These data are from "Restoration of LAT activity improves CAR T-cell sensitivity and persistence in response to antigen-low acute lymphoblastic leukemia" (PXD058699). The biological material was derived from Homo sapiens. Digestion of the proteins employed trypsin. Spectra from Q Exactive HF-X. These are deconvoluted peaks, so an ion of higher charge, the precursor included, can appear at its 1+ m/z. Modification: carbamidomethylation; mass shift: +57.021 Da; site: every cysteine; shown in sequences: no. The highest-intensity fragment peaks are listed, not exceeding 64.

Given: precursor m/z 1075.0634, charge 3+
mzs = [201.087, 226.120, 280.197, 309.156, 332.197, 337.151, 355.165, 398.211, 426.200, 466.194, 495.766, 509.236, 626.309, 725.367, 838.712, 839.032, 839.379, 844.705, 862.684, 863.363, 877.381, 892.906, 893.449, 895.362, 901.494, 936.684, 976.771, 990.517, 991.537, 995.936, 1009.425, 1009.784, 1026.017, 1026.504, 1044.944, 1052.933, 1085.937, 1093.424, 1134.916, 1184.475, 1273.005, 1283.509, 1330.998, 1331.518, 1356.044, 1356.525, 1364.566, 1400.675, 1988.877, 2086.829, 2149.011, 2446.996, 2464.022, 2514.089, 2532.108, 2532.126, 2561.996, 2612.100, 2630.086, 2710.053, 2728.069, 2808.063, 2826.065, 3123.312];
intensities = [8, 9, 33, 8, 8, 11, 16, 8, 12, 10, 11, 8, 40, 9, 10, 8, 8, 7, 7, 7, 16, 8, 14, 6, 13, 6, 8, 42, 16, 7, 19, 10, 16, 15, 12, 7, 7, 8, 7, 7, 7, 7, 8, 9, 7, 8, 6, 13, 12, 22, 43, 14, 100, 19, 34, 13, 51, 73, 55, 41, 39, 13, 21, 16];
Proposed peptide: VAEPGAEAT[+79.9663]S[+79.9663]S[+79.9663]TGEES[+79.9663]GSEHPPAVPMHNK - 30%; or VAEPGAEAT[+79.9663]S[+79.9663]ST[+79.9663]GEES[+79.9663]GSEHPPAVPMHNK - 20%; or VAEPGAEATS[+79.9663]S[+79.9663]T[+79.9663]GEES[+79.9663]GSEHPPAVPMHNK - 15%; or VAEPGAEAT[+79.9663]SS[+79.9663]T[+79.9663]GEES[+79.9663]GSEHPPAVPMHNK - 10%
Localization is not certain.
Assigned peaks under the best match:
990.517 y9
626.309 y5
2826.065 y26-H3PO4
893.449 y8
1400.675 y13
495.766 y9++
725.367 y6
398.211 y3
892.906 y17-H3PO4++